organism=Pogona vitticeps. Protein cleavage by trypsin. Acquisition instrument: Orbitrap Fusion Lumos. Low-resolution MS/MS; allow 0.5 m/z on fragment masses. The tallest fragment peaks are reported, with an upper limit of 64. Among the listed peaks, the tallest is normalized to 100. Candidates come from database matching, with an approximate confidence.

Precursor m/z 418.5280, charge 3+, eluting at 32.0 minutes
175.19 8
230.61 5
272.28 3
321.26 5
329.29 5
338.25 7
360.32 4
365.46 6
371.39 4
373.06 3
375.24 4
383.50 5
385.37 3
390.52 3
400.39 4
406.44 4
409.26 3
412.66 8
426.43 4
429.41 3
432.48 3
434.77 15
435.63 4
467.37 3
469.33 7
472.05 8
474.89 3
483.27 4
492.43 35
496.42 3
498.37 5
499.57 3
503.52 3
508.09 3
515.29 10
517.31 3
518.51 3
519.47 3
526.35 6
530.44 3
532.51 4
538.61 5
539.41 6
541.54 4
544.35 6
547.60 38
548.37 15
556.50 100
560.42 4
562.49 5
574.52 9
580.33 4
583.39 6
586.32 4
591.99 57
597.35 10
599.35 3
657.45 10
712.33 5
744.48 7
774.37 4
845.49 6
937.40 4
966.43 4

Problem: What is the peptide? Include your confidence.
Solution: AAQDRDQMYR
Probability: 99%
Competing matches: nothing close

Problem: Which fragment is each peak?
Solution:
* 556.50 = y8++
* 591.99 = y9++
* 492.43 = y7++
* 434.77 = y6++
* 597.35 = y4
* 657.45 = b6
* 412.66 = parent-H2O+++
* 175.19 = y1
* 469.33 = y3
* 338.25 = y2
* 712.33 = y5
* 329.29 = b6++
* 321.26 = y2-NH3
* 580.33 = y4-NH3

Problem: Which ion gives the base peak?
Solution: The annotation at m/z 556.50 is y8++, which stands for the last 8 residues (QDRDQMYR), charge 2+.